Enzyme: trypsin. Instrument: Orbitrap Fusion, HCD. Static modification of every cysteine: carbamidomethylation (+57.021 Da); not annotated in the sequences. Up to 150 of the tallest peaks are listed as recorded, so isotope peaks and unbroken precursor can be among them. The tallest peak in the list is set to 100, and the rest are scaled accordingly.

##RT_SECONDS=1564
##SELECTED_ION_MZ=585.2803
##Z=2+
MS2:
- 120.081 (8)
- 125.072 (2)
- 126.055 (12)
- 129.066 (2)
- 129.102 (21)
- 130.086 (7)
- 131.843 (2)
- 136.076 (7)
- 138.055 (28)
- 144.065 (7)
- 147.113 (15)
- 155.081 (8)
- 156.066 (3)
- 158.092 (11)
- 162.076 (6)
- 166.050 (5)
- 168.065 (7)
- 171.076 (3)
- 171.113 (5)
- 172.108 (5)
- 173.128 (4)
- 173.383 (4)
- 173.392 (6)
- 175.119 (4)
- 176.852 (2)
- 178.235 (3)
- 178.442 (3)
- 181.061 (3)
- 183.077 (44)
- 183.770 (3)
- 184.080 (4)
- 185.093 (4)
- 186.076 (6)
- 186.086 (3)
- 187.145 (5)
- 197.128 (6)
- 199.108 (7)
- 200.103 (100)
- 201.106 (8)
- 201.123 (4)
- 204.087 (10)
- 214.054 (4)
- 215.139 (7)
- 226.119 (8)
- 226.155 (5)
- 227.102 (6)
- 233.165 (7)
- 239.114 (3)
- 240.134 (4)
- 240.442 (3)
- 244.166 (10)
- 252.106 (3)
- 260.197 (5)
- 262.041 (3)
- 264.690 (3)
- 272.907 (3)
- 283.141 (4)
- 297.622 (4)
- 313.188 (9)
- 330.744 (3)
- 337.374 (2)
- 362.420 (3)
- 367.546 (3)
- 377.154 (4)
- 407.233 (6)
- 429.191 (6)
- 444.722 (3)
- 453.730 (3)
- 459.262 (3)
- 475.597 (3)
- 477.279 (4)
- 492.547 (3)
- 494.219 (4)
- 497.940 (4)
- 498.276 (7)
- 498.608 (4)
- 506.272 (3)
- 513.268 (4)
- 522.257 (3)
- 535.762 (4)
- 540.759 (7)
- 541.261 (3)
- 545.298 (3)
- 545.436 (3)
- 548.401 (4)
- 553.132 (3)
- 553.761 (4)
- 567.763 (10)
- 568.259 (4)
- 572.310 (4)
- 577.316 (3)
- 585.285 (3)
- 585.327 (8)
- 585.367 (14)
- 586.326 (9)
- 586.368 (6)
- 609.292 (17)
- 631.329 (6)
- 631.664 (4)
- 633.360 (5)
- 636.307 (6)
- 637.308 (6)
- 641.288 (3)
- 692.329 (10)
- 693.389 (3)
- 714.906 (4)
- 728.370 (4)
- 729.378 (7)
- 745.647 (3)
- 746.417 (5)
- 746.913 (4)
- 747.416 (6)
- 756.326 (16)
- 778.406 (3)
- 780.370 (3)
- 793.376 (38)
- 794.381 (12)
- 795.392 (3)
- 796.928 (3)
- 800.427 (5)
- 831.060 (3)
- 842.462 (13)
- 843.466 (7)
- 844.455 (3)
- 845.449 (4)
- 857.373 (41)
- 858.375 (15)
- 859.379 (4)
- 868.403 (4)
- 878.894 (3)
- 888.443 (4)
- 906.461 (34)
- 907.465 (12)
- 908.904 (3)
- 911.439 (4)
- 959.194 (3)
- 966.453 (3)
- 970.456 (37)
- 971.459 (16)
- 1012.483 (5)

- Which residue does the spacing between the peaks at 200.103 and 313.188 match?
  Gap of 113.085 observed, consistent with residue mass 113.084 for leucine or isoleucine (L/I).

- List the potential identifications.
  AQITM(+15.99)SDM(+15.99)LK (99%)

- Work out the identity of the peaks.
  129.102 [y1-H2O], 130.086 [y1-NH3], 147.113 [y1], 172.108 [a2], 183.077 [b2-NH3], 184.080 [b2-NH3 13C], 200.103 [b2], 201.106 [b2 13C], 260.197 [y2], 313.188 [b3], 407.233 [y3], 429.191 [y7^2], 522.257 [y4], 540.759 [y9-H2O^2], 541.261 [y9-H2O^2 13C], 585.285 [precursor^2], 609.292 [y5], 692.329 [y6-CH4SO], 756.326 [y6], 793.376 [y7-CH4SO], 794.381 [y7-CH4SO 13C], 857.373 [y7], 858.375 [y7 13C], 859.379 [y7 13C2], 906.461 [y8-CH4SO], 907.465 [y8-CH4SO 13C], 970.456 [y8], 971.459 [y8 13C]

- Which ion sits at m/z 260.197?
  It is y2 at m/z 260.197: the last 2 residues (LK), charge 1+.